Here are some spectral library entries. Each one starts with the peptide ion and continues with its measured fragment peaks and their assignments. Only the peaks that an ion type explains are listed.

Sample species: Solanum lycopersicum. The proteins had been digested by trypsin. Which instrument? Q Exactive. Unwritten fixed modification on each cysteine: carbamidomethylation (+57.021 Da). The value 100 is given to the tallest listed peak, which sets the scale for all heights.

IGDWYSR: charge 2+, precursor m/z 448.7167
112.087 2 imm. R-NH3
136.076 26 imm. Y
143.118 7 a2
158.092 3 y1-NH3
159.092 22 imm. W
171.113 10 b2
175.119 23 y1
245.125 4 y2-NH3
262.151 4 y2
274.120 2 internal-DW-CO
286.140 2 b3
302.113 4 internal-DW
359.136 7 internal-GDW
408.189 4 y3-NH3
425.214 21 y3
594.266 2 y4-NH3
611.293 58 y4
726.320 25 y5
765.337 3 y6-H2O
783.341 100 y6
Match probability: 99%

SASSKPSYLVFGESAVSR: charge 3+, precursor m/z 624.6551
120.081 100 imm. F
131.082 13 a2
136.076 19 imm. Y
158.092 2 y1-NH3
159.077 11 b2
169.061 2 internal-GE-H2O
171.112 1 internal-AV
175.119 11 y1
177.102 4 internal-FG-CO
187.071 9 internal-GE
205.097 7 internal-FG
216.135 4 internal-SK
219.149 4 internal-VF-CO
245.125 4 y2-NH3
247.144 1 internal-VF
262.151 6 y2
315.131 2 b4-H2O
316.130 3 internal-FGE-H2O
334.139 8 internal-FGE
344.195 1 y3-NH3
348.157 7 internal-PSY
361.219 7 y3
426.716 2 y8++
432.258 8 y4
461.239 11 b5
519.289 30 y5
560.308 4 internal-PSYLV
630.321 1 y6-H2O
648.331 18 y6
687.342 4 y7-H2O
705.352 71 y7
790.375 6 b8-H2O
808.384 27 b8
834.416 2 y8-H2O
852.420 68 y8
893.471 4 a9
903.460 7 b9-H2O
921.466 33 b9
951.489 13 y9
1002.522 2 b10-H2O
1020.538 14 b10
1411.722 2 y13
Match probability: 99%

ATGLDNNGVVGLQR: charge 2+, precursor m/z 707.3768
143.118 14 internal-GL-CO
145.098 26 a2
155.081 9 b2-H2O
171.112 7 internal-GL
173.092 10 b2
175.119 47 y1
212.103 48 b3-H2O
230.113 14 b3
303.178 27 y2
473.284 75 y4
572.354 100 y5
671.419 16 y6
728.444 97 y7
842.482 46 y8
956.525 62 y9
1054.530 16 y10-NH3
1071.556 95 y10
1241.661 14 y12
Match probability: 99%